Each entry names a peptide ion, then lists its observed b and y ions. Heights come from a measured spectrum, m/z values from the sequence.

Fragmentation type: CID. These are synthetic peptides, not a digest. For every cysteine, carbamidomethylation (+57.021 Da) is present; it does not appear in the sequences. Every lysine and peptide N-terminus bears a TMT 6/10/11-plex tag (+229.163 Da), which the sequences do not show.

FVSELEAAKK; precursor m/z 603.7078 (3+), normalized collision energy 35
367.270	100	y2++
376.276	330	y1+
377.239	330	b1+
438.308	739	y4++
476.307	250	b2+
502.829	230	y5++
559.371	659	y6++
563.339	80	b3+
623.892	120	y7++
667.408	699	y8++
692.382	310	b4+
717.424	999	b9++
733.534	100	y2+
804.571	100	y3+
805.466	190	b5+
875.608	90	y4+
934.508	370	b6+
1004.650	30	y5+
1005.545	110	b7+
1076.583	60	b8+
1117.734	10	y6+

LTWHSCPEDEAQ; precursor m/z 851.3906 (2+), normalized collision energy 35
343.254	20	b1+
444.302	30	b2+
462.183	10	y4+
507.755	50	b6++
556.281	10	b7++
620.803	120	b8++
629.743	10	y10++
630.381	70	b3+
678.316	629	b9++
688.278	260	y6+
742.838	729	b10++
767.440	220	b4+
778.356	999	b11++
854.472	30	b5+
935.341	40	y8+
1014.503	340	b6+
1072.400	40	y9+
1240.598	30	b8+
1258.479	20	y10+
1355.625	40	b9+
1359.527	20	y11+
1484.668	10	b10+
1555.705	20	b11+

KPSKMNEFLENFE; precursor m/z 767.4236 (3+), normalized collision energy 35
294.218	68	b1++
295.129	68	y2+
409.172	23	y3+
564.889	45	b4++
587.428	136	b1+
630.409	45	b5++
651.298	23	y5+
687.431	114	b6++
751.952	114	b7++
825.486	250	b8++
857.421	45	y12++
882.028	477	b9++
946.550	750	b10++
1003.571	999	b11++
1077.105	91	b12++

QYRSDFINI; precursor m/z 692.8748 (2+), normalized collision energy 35
246.145	20	y2+
358.229	30	b1+
382.716	10	b4++
440.230	430	b5++
506.297	10	y4+
514.264	140	y8++
521.292	20	b2+
570.306	210	b7++
627.327	999	b8++
677.393	30	b3+
864.457	10	y7+
879.452	70	b5+
1026.521	40	b6+
1027.521	60	y8+
1139.605	80	b7+

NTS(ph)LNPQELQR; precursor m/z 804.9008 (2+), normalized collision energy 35
303.178	30	y2+
344.213	110	b1+
385.711	10	y6++
416.262	200	y3+
445.261	90	b2+
545.304	100	y4+
582.774	30	y9++
612.259	30	b3+
673.363	50	y5+
725.343	320	b4+
770.416	999	y6+
839.386	539	b5+
884.458	440	y7+
936.439	20	b6+
997.543	559	y8+
1064.498	60	b7+
1164.541	60	y9+
1193.540	130	b8+
1265.589	50	y10+
1306.624	60	b9+
1434.683	150	b10+